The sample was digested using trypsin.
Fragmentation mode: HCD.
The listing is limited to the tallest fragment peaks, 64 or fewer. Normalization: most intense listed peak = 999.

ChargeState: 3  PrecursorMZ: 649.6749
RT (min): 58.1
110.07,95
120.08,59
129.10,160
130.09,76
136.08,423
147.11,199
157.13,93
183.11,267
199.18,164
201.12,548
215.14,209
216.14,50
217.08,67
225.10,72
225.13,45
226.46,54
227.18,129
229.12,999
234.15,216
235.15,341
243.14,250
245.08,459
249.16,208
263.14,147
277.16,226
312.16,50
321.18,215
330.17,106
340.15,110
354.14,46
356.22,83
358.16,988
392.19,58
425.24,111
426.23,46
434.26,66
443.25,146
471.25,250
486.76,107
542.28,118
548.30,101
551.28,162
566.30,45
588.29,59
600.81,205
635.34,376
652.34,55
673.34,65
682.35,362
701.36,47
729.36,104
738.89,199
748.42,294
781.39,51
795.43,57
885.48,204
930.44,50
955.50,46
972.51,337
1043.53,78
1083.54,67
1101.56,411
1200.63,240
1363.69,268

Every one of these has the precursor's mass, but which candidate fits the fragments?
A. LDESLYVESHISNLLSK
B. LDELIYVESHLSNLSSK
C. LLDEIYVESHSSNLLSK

Answer: B (LDELIYVESHLSNLSSK). Per candidate, the matched b and y ions number 5 for A, 22 for B and 16 for C.

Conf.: 0.99
Interpreted peaks: y1 = 147.11, y2 = 234.15, y3 = 321.18, y4 = 434.26, y5 = 548.30, y6 = 635.34, y7 = 748.42, y8 = 885.48, y8 2+ = 443.25, y9 = 972.51, y9 2+ = 486.76, y10 = 1101.56, y10 2+ = 551.28, y11 = 1200.63, y11 2+ = 600.81, y12 = 1363.69, y12 2+ = 682.35, y13 2+ = 738.89, y14 2+ = 795.43, b2 = 229.12, b3 = 358.16, b4 = 471.25, y1-H2O = 129.10, y1-NH3 = 130.09, y10-H2O = 1083.54, y10-H2O 2+ = 542.28, y12-H2O 2+ = 673.34, b3-H2O = 340.15, a2 = 201.12, a3 = 330.17, internal LI-CO = 199.18, internal EL-CO = 215.14, internal ES = 217.08, internal SH = 225.10, internal EL-H2O = 225.13, internal LI = 227.18, internal YV-CO = 235.15, internal EL = 243.14, internal DE = 245.08, internal IY-CO = 249.16, internal YV = 263.14, internal IY = 277.16, internal ESH = 354.14, internal ELI = 356.22, internal YVE = 392.19, imm(H) = 110.07, imm(Y) = 136.08